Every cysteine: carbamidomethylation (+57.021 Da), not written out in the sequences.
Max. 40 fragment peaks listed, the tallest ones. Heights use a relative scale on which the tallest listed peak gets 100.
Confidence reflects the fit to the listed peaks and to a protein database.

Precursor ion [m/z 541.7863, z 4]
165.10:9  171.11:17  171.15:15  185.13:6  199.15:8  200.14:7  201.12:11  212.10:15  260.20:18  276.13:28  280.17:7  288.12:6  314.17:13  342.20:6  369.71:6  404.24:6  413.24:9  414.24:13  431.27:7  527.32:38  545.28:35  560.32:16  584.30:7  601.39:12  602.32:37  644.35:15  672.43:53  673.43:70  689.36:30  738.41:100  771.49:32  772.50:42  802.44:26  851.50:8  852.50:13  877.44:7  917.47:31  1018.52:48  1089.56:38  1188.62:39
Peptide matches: {"GKDSTIFQVVATDIEEKQR": "99%"}
Modified residues: none
Precursor error: -0.5 ppm
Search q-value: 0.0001
Protein's organism: Nitrososphaera viennensis
Stretches of unproven order: G1-I6, F7-Q8, K17-R19
Marked peaks:
431.27 → y3
560.32 → y4
689.36 → y5
802.44 → y6
917.47 → y7
1018.52 → y8
1089.56 → y9
545.28 → y9++
1188.62 → y10
644.35 → y11++
602.32 → b6
877.44 → b8
414.24 → y3-NH3
584.30 → b6-H2O
288.12 → internal ATD

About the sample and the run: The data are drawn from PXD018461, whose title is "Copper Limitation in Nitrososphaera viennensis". Source species: Nitrososphaera viennensis EN76. Recorded for this sample: strain: EN76; material: cells; treatment: copper limitation (TETA chelator); time: 13 days; extract: TRIzol protein extract. Proteins were digested with trypsin. Acquisition instrument: Q Exactive Plus. Multiply charged fragments may be listed at their singly charged m/z, since the data were charge-deconvoluted.